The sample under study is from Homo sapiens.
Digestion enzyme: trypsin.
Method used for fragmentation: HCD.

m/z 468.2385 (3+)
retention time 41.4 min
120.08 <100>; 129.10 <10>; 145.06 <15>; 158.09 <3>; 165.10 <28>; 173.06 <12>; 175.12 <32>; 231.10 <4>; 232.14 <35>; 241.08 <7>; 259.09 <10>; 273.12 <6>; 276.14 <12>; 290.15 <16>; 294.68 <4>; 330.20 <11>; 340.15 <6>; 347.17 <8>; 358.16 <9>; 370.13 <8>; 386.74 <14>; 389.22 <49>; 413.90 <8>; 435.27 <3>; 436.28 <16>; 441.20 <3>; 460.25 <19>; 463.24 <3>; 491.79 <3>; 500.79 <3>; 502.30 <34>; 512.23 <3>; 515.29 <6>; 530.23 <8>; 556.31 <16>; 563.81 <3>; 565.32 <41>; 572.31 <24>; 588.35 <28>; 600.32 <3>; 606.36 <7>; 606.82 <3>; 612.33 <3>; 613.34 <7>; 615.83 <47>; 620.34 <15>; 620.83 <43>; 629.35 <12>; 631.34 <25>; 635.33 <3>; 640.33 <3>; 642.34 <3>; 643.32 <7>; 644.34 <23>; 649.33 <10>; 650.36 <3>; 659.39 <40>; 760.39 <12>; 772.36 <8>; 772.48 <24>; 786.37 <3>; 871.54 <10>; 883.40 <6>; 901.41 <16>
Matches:
1) DGSNRLQ[+0.9840]ELVDR	very strong, 99%
Mods: deamidation on Q7 | Molecular formula: C56H95N19O23 | Precursor error: +6.3 ppm | Taxon: Homo sapiens | Observed mass: 1401.694 Da | Order not shown by the fragments: none
Peak assignments: y3 = 389.22; y10++ = 615.83; y4 = 502.30; y1 = 175.12; y5 = 631.34; y9++ = 572.31; y11++ = 644.34; y2 = 290.15; b8 = 901.41; a2 = 145.06; b2 = 173.06; y6 = 760.39; b7 = 772.36; b5 = 530.23; y5-H2O = 613.34; b6 = 643.32; b8-H2O = 883.40; y2-NH3 = 273.12; y8++ = 515.29; b5-H2O = 512.23; y10-H2O++ = 606.82; y11-H2O++ = 635.33; y1-NH3 = 158.09